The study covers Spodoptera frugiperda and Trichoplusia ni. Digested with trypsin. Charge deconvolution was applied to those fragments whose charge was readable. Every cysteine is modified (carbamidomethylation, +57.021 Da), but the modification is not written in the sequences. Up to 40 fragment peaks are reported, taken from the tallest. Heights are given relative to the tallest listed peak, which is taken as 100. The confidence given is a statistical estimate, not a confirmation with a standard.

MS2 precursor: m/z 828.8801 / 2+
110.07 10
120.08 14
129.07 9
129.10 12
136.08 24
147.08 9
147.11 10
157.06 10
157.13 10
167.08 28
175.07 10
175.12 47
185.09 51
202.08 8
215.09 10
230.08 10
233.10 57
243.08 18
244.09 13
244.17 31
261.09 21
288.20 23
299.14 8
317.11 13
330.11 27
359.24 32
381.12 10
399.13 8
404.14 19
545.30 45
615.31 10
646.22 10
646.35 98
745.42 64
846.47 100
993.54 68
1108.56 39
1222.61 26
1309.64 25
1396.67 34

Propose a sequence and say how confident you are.
  EMSSNDFTVTGEALR | 99%

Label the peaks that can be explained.
175.12 -> y1, 288.20 -> y2, 359.24 -> y3, 545.30 -> y5, 646.35 -> y6, 745.42 -> y7, 846.47 -> y8, 993.54 -> y9, 1108.56 -> y10, 1222.61 -> y11, 1309.64 -> y12, 1396.67 -> y13, 261.09 -> b2, 243.08 -> b2-H2O, 330.11 -> b3-H2O, 646.22 -> b6-H2O, 233.10 -> a2, 147.08 -> internal SS-CO, 157.06 -> internal SS-H2O, 175.07 -> internal SS, 202.08 -> internal SN, 230.08 -> internal ND, 317.11 -> internal SND, 404.14 -> internal SSND, 120.08 -> Imm-F

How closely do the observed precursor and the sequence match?
theoretical_mz=828.8803; error=-0.3 ppm.